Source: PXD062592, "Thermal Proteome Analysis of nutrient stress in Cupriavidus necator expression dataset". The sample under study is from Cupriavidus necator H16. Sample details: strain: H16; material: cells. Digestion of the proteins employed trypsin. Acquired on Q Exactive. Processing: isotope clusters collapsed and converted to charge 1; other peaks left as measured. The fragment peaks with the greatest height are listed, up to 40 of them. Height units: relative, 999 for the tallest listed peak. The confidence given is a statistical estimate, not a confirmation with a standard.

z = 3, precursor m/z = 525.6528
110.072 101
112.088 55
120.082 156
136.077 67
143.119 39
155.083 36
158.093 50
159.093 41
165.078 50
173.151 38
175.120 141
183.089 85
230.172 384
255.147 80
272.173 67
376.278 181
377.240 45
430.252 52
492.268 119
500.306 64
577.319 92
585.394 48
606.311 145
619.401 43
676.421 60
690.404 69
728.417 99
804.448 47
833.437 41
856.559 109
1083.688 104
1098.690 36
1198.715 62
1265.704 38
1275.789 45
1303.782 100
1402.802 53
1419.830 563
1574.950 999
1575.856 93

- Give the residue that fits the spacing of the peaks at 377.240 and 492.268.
  The difference is 115.028, which corresponds to aspartate (D), residue mass 115.027.

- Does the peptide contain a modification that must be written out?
  Yes. On the peptide: a TMT 6/10/11-plex tag on the N-terminus and a TMT 6/10/11-plex tag on K8.

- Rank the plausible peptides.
  (tmt)-FDNIGGLK(tmt)PR, probability 0.99

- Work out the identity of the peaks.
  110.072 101 n/a
112.088 55 Imm-R-NH3
120.082 156 Imm-F
136.077 67 n/a
143.119 39 n/a
155.083 36 n/a
158.093 50 y_1-NH3
159.093 41 n/a
165.078 50 n/a
173.151 38 n/a
175.120 141 y_1
183.089 85 n/a
230.172 384 cleaved tag
255.147 80 y_2-NH3
272.173 67 y_2
376.278 181 n/a
377.240 45 b_1
430.252 52 n/a
492.268 119 b_2
500.306 64 n/a
577.319 92 n/a
585.394 48 int(GGLK(tmt))
606.311 145 b_3
619.401 43 n/a
676.421 60 n/a
690.404 69 n/a
728.417 99 n/a
804.448 47 n/a
833.437 41 b_6
856.559 109 y_6
1083.688 104 y_8
1098.690 36 n/a
1198.715 62 y_9
1265.704 38 n/a
1275.789 45 a_8
1303.782 100 b_8
1402.802 53 n/a
1419.830 563 n/a
1574.950 999 precursor
1575.856 93 n/a

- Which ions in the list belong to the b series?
  b1, b2, b3, b6 and b8.

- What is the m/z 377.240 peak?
  The peak at m/z 377.240 comes from b_1, that is, the first residue (F), charge 1+.

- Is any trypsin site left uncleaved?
  None.

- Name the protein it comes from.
  ABC-type transporter, periplasmic component involved in toluene tolerance (ttg2C, Q0K678), residues 46 to 55.